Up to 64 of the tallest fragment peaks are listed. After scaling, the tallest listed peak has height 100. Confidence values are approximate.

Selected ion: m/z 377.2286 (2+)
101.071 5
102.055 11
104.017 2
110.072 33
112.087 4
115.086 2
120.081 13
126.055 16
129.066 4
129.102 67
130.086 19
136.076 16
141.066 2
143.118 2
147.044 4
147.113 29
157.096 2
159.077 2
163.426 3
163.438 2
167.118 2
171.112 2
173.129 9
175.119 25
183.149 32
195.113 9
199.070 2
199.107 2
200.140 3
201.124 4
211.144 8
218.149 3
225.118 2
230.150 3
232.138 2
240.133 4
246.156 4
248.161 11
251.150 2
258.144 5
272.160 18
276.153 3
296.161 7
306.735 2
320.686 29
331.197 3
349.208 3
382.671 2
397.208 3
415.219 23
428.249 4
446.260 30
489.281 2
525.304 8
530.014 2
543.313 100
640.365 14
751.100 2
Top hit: LPPPTTK - 99%
Error: -0.8 ppm
Intensity explained: 64%
Measured neutral mass: 752.443 Da
Stretches of unproven order: none
Ion assignments:
543.313 → y5
129.102 → y1-H2O
183.149 → a2
446.260 → y4
320.686 → y6²⁺
147.113 → y1
130.086 → y1-NH3
272.160 → y5²⁺
640.365 → y6
248.161 → y2
195.113 → internal-PP
525.304 → y5-H2O
211.144 → b2
296.161 → internal-PPT
428.249 → y4-H2O
397.208 → internal-PPTT
230.150 → y2-H2O
349.208 → y3
331.197 → y3-H2O
167.118 → internal-PP-CO
199.107 → internal-PT
171.112 → internal-PT-CO

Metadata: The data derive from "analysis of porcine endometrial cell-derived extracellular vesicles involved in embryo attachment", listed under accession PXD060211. Organism(s): Sus scrofa domesticus. Recorded for this sample: strain: primary endometrial cells; material: extracellular vesicles from cell culture medium; medium: DMEM without fetal bovine serum. Protease used: trypsin. Instrument for these spectra: Q Exactive.